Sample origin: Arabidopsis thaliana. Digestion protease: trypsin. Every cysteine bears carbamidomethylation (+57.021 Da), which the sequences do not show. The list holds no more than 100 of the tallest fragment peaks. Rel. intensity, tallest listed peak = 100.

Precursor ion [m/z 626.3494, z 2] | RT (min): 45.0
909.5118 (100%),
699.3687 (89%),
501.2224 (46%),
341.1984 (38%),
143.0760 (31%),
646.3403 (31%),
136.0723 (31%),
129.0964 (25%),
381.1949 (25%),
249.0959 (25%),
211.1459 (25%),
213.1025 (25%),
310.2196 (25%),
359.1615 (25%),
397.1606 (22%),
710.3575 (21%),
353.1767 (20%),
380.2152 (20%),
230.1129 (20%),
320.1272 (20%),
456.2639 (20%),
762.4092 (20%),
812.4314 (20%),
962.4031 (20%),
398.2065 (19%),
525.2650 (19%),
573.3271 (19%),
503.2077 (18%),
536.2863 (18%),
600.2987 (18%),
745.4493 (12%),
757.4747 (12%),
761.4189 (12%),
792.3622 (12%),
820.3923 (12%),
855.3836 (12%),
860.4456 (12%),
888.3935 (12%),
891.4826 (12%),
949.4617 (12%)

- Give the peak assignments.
  230.11 = b3, 341.20 = y3, 398.21 = y7-NH3 2+, 501.22 = y4, 600.30 = y5, 699.37 = y6, 812.43 = y7, 909.51 = y8

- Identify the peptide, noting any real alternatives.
  AASLPIVVCHGK - near certain